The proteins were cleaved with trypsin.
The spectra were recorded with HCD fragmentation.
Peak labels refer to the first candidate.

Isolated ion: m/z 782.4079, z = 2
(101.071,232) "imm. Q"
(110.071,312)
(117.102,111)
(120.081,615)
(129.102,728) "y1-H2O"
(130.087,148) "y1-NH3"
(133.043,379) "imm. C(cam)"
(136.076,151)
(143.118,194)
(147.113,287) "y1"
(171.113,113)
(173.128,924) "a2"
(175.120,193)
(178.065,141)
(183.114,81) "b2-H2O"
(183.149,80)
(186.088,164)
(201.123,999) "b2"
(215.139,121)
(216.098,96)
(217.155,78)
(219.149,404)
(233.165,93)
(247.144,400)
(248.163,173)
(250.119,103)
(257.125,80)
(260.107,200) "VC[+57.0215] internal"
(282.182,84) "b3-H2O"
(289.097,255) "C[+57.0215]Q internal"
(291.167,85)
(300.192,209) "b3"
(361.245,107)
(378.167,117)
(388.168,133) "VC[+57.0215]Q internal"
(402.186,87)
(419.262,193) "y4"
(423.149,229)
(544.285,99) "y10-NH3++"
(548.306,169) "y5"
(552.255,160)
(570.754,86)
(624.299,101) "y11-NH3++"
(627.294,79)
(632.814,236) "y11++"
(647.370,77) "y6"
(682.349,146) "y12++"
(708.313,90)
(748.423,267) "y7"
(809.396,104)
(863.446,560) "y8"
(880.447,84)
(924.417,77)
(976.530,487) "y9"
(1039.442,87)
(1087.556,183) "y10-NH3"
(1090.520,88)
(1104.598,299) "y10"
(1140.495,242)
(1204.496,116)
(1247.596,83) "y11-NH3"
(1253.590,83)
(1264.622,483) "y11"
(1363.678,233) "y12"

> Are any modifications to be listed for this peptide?
Yes. Reportable: carbamidomethylation on C4.

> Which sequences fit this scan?
1. SIVC[+57.0215]QIDTVEGSKK (prob. 99%)

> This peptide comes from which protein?
Intermembrane lipid transfer protein VPS13A (VPS13A, Q96RL7), residues 1976 to 1989.

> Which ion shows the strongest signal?
m/z: 201.123 | Ion: b2 | Description: the first 2 residues (SI), charge 1+